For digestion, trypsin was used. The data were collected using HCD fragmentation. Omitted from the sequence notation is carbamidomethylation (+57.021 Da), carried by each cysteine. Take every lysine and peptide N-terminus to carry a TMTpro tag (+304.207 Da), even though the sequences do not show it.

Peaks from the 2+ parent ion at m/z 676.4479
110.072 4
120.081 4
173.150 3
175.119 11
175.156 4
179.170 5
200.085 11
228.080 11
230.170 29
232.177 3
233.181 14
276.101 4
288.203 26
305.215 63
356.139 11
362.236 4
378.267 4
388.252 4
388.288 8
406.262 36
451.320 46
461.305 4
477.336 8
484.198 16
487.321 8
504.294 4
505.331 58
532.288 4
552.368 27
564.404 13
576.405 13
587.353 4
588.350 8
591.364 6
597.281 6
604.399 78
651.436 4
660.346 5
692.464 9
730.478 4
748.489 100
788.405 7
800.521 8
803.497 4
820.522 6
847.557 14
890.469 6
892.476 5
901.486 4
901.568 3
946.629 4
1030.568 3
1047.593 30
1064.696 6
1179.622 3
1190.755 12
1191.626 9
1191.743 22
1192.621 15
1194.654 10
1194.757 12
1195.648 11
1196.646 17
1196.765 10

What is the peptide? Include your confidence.
1) TVVPVTK: 99%

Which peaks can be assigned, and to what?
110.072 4 ?
120.081 4 ?
173.150 3 ?
175.119 11 ?
175.156 4 ?
179.170 5 ?
200.085 11 ?
228.080 11 ?
230.170 29 ?
232.177 3 ?
233.181 14 ?
276.101 4 ?
288.203 26 ?
305.215 63 cleaved tag
356.139 11 ?
362.236 4 ?
378.267 4 a1
388.252 4 ?
388.288 8 ?
406.262 36 b1
451.320 46 y1
461.305 4 ?
477.336 8 a2
484.198 16 ?
487.321 8 b2-H2O
504.294 4 ?
505.331 58 b2
532.288 4 ?
552.368 27 y2
564.404 13 ?
576.405 13 a3
587.353 4 ?
588.350 8 ?
591.364 6 ?
597.281 6 ?
604.399 78 b3
651.436 4 y3
660.346 5 ?
692.464 9 ?
730.478 4 y4-H2O
748.489 100 y4
788.405 7 ?
800.521 8 b5
803.497 4 ?
820.522 6 ?
847.557 14 y5
890.469 6 ?
892.476 5 ?
901.486 4 ?
901.568 3 b6
946.629 4 y6
1030.568 3 ?
1047.593 30 ?
1064.696 6 ?
1179.622 3 ?
1190.755 12 ?
1191.626 9 ?
1191.743 22 ?
1192.621 15 ?
1194.654 10 ?
1194.757 12 ?
1195.648 11 ?
1196.646 17 ?
1196.765 10 ?

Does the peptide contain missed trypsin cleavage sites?
There are none.

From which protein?
Ketimine reductase mu-crystallin (CRYM, Q14894, Homo sapiens), residues 48 to 54.

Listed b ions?
b1, b2, b3, b5 and b6.

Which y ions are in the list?
y1, y2, y3, y4, y5 and y6.